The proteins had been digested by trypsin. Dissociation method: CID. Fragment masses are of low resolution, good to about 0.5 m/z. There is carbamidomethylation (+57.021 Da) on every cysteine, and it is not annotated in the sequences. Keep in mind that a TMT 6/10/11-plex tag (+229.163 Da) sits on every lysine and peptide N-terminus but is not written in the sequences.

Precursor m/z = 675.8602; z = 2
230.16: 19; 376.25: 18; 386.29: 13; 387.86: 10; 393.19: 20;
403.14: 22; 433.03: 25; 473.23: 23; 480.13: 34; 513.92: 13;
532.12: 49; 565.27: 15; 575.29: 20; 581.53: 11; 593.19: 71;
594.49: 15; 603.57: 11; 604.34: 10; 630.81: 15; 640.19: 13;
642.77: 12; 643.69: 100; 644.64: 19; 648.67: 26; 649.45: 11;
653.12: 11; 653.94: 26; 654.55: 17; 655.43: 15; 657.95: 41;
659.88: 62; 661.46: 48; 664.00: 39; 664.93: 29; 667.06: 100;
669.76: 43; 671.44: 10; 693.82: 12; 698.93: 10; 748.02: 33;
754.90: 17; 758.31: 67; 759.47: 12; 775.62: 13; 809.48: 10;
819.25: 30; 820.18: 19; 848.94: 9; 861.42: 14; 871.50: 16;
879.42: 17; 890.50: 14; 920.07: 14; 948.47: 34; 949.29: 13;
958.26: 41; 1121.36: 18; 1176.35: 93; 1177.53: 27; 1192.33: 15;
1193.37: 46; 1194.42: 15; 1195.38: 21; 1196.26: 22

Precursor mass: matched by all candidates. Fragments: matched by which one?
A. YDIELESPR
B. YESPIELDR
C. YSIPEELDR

The peptide is YSIPEELDR (C).

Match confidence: 99%
Peak assignments:
y3 403.14
y4 532.12
y5 661.46
y6 758.31
y7 871.50
y8 958.26
b1 393.19
b2 480.13
b3 593.19
b5 819.25
b6 948.47
b8 1176.35
b3-H2O 575.29
a3 565.27
p-H2O^2 667.06
y6 iso1 759.47
b5 iso1 820.18
b6 iso1 949.29
b8 iso1 1177.53